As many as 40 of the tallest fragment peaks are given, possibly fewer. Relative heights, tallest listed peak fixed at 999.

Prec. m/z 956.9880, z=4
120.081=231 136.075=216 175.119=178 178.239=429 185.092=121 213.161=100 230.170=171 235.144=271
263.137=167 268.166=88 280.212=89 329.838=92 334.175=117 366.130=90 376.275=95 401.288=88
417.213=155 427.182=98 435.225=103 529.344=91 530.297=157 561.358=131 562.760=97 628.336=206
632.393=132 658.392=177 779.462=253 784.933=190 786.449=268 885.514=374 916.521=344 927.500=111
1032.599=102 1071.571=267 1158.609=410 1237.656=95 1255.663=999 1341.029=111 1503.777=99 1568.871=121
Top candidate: VYATILNAGTNTDGC(cam)K(tmt)EQGVTFPSGEVQEQLIR
Chance of being right: 90%
Alternative assignments: none
Formula: C162[13C]4H267N44[15N]O56S | Precursor error: -0.6 ppm | Intensity explained: 65% | Bonds covered: 13 of 32 | Organism: Felis catus | Stretches of unproven order: V1-Y2, I5-V20, T21-F22, G25-E26
Identified fragments: y11 1255.663, y10 1158.609, y7 885.514, a2 235.144, y6 786.449, y9 1071.571, immonium F 120.081, immonium Y 136.075, y11²⁺ 628.336, y1 175.119, y5 658.392, whole tag 230.170, b2 263.137, b5-H2O 530.297, b4-H2O 417.213, internal PS 185.092, b3 334.175, b4 435.225, y13 1503.777, y11-H2O 1237.656, y4 529.344, y3 401.288

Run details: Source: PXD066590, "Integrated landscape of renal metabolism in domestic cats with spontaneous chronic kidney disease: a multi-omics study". Derived from Felis catus. Tissue bead-beaten in RIPA, spiked with beta-lactoglobulin, reduced, alkylated, acetone precipitated, trypsin/Lys-C digested, TMT 6-plex labelled, pooled, RP and SCX cleaned; nanoLC-MS/MS on Orbitrap Fusion Lumos, three injections per TMT set. Sample conditions: material: kidney medulla. Cleaved with trypsin. The spectra were recorded on Orbitrap Fusion Lumos.